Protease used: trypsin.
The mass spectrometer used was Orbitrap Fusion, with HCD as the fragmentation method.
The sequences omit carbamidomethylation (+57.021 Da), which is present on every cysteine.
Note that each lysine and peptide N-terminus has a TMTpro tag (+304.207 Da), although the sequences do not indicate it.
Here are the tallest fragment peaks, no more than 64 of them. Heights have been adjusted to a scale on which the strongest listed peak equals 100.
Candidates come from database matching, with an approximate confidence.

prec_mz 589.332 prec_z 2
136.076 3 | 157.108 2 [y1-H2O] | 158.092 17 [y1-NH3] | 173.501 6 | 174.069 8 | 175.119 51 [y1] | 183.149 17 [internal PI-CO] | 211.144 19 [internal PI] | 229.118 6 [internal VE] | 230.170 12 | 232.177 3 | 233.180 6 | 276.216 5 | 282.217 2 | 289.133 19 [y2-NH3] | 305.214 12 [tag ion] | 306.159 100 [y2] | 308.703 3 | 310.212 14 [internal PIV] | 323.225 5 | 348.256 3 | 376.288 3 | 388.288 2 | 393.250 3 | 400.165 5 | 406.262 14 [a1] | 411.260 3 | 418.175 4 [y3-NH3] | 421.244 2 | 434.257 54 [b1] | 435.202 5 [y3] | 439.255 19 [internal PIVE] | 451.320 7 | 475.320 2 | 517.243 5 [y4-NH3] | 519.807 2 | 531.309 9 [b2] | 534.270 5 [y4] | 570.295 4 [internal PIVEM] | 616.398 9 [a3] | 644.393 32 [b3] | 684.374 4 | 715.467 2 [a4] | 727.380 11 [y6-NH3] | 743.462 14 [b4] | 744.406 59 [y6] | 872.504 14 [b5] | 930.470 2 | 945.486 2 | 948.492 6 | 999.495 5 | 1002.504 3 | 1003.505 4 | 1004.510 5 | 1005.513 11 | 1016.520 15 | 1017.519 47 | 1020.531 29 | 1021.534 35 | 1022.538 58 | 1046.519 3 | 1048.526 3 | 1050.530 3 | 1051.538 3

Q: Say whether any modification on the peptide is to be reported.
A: No, there is none to report.

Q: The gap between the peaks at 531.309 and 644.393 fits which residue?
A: With a residue mass of 113.084, leucine or isoleucine (L/I) matches the gap of 113.084.

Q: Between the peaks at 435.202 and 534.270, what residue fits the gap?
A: The separation is 99.068, consistent with valine (V) at residue mass 99.068.

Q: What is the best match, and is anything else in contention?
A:
1) EPIVEMR, probability 99%

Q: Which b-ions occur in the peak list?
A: b1, b2, b3, b4 and b5.